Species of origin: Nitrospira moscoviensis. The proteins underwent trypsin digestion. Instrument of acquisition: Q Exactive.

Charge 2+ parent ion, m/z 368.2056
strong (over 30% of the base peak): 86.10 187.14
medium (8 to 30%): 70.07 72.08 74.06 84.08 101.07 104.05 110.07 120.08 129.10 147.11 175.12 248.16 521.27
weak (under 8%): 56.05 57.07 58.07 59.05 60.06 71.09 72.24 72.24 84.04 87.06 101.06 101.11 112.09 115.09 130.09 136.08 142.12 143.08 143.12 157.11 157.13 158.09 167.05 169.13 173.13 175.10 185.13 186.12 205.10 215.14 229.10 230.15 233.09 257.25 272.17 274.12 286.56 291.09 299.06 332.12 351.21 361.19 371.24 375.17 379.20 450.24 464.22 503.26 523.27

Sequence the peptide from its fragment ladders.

Precursor m/z 368.2056, charge 2+, neutral mass 734.397 Da.

Series: y; read from: C-terminus; start: water plus a proton (19.018):
y1 147.11: +128.09 = K
y2 248.16: +101.05 = T
y3 379.20: +131.04 = M
y4 450.24: +71.04 = A
y5 521.27: +71.03 = A
Remaining mass between the last y ion and MH+: 214.13 = maybe L/I + T; order not shown

Together the steps give (214.13 Da)AAMTK, with each open stretch written as its mass.

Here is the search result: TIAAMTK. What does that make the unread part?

214.13 = TI (calculated 214.132)
Whole peptide: calculated 734.400 Da, measured 734.397.

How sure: 99%
Explained peaks: [(74.06, "a1"), (84.08, "imm. K-17"), (86.10, "imm. L/I"), (101.11, "imm. K"), (104.05, "imm. M"), (115.09, "internal AA-28"), (129.10, "y1-18"), (130.09, "y1-17"), (143.08, "internal AA"), (147.11, "y1"), (157.13, "internal IA-28"), (185.13, "internal IA"), (187.14, "a2"), (205.10, "internal MT-28"), (215.14, "b2"), (230.15, "y2-18"), (233.09, "internal MT"), (248.16, "y2"), (274.12, "internal AAM"), (361.19, "y3-18"), (375.17, "internal AAMT"), (379.20, "y3"), (450.24, "y4"), (503.26, "y5-18"), (521.27, "y5")]